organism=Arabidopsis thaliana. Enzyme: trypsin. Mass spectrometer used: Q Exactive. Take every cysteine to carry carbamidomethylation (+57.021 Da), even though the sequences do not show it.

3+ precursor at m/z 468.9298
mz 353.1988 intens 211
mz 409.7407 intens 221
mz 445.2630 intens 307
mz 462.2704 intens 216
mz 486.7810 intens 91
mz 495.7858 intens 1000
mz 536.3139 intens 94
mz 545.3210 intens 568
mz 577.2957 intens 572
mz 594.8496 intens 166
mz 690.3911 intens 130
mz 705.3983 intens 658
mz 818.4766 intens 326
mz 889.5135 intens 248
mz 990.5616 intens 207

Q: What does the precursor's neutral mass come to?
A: Multiplying (m/z − 1.00728) by 3 gives a neutral mass of 1403.768 Da.

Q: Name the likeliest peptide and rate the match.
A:
1) ESVVTALKDSLSR [secure, 99%]

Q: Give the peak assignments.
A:
ion	m/z
y6^2	353.1988
y7^2	409.7407
y8^2	445.2630
y4	462.2704
y9-H2O^2	486.7810
y9^2	495.7858
y10-H2O^2	536.3139
y10^2	545.3210
y5	577.2957
y11^2	594.8496
y6	705.3983
y7	818.4766
y8	889.5135
y9	990.5616

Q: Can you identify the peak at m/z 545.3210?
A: Peak at m/z 545.3210, assigned y10^2: the last 10 residues (VTALKDSLSR), charge 2+.

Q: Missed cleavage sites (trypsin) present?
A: Missed after K8; count 1.

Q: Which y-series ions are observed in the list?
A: y4, y5, y6, y7, y8, y9, y10 and y11.

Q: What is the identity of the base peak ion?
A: Assignment for m/z 495.7858: y9^2, i.e. the last 9 residues (TALKDSLSR), charge 2+.